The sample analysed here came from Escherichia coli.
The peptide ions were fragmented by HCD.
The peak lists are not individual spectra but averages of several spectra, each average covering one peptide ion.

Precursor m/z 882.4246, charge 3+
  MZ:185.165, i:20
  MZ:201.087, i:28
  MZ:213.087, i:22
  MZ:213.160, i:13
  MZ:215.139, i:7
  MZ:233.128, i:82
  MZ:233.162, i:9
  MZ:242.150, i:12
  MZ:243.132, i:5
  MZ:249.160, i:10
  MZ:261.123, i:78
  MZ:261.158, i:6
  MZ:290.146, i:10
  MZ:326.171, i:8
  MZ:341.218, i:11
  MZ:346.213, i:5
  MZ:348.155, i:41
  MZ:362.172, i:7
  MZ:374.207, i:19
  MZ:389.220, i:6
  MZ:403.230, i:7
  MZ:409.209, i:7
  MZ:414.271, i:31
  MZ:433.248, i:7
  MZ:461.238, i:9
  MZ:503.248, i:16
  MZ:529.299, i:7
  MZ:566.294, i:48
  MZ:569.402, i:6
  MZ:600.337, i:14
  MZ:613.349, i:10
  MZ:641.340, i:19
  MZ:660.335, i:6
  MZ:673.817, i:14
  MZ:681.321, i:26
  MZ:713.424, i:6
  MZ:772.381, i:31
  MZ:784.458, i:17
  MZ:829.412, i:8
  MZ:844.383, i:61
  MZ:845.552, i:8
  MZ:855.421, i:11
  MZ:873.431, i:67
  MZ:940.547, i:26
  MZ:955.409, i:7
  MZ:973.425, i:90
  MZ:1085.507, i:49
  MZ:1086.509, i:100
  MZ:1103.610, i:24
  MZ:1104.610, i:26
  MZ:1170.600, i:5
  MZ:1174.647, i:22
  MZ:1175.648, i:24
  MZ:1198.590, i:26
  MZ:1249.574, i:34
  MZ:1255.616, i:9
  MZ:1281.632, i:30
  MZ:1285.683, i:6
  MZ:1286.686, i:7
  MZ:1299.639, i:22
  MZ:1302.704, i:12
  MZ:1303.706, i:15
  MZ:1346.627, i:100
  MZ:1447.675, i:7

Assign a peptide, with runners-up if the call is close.
#1 VLQYHMTPDITPYIEYDYLDR | 0.99

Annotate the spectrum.
mz,ion
185.165,a2
213.087,internal-PD
213.160,b2
215.139,internal-IT
233.128,internal-PY-CO
242.150,internal-LQ
243.132,internal-IE
261.123,internal-PY
290.146,y2
326.171,internal-PDI
341.218,b3
362.172,internal-TPY
374.207,internal-PYI
403.230,y3
503.248,internal-PYIE
566.294,y4
613.349,a5
641.340,b5
673.817,y10++
681.321,y5
772.381,b6
844.383,y6
855.421,b7-H2O
873.431,b7
955.409,y7-H2O
973.425,y7
1085.507,b9
1086.509,y8
1170.600,a10
1198.590,b10
1249.574,y9
1281.632,b11-H2O
1299.639,b11
1346.627,y10
1447.675,y11

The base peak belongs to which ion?
Identity of m/z 1086.509: y8 - the last 8 residues (IEYDYLDR), charge 1+.

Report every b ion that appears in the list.
b2, b3, b5, b6, b7, b9, b10 and b11.

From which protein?
N-acetylneuraminic acid outer membrane channel protein NanC (nanC, P69856), residues 195 to 215.